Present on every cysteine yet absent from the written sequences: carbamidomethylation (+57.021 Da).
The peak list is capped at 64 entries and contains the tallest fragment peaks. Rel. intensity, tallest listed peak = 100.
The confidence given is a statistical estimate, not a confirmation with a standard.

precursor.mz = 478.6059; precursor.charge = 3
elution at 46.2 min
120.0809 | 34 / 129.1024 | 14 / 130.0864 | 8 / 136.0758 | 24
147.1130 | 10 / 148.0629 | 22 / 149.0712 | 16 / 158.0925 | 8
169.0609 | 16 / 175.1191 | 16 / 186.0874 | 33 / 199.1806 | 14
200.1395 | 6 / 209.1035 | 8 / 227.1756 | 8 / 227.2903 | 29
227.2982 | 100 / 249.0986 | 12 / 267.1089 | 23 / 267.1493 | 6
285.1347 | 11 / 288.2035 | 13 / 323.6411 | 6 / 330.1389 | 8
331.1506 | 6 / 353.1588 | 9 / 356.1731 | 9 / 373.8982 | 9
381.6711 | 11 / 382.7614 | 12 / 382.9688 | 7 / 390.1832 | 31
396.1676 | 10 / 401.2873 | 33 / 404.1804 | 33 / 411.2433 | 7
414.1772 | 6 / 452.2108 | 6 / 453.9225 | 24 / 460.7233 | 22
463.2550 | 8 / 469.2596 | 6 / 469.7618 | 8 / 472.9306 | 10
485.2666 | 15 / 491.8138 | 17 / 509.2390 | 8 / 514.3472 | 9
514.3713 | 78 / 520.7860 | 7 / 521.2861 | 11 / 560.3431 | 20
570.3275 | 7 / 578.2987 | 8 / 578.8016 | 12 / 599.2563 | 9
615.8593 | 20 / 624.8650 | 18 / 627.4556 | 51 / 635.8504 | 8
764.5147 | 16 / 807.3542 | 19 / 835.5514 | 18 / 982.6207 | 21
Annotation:
514.3713,y4
627.4556,y5
120.0809,Imm-F
401.2873,y3
186.0874,b2
404.1804,b7^2
267.1089,int(EH)
460.7233,b8^2
982.6207,y8
560.3431,y9^2
615.8593,y10-H2O^2
807.3542,b7
624.8650,y10^2
835.5514,y7
491.8138,y8^2
764.5147,y6
169.0609,b2-NH3
175.1191,y1
199.1806,int(LL-CO)
288.2035,y2
249.0986,int(EH-H2O)
382.7614,y6^2
285.1347,int(HF)
472.9306,prec-NH3^3
396.1676,int(EHF-H2O)
356.1731,int(HFA)
373.8982,y9^3
599.2563,b5
209.1035,int(AH)
227.1756,int(LL)
158.0925,a2
469.2596,int(FAHL)
452.2108,b8-NH3^2
414.1772,int(EHF)
Candidate sequences:
1. GQEHFAHLLILR (99%)
Calculated mass: 1432.7939 Da | Precursor error: +1.4 ppm | Intensity explained: 59% | Cleavages seen: 10 of 11 | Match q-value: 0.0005 | Protein's organism: Homo sapiens

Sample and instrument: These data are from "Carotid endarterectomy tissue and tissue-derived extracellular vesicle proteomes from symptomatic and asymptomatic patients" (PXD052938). The sample is from Homo sapiens. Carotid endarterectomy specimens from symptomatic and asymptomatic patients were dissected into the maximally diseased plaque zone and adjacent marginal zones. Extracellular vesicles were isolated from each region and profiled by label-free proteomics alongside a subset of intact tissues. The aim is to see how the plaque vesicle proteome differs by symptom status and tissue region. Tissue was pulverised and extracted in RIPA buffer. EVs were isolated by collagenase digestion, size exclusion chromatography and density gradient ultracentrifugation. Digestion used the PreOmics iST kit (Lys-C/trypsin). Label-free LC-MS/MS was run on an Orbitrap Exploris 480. The enzyme used for digestion was trypsin. Fragmentation: HCD; instrument: Orbitrap Exploris 480.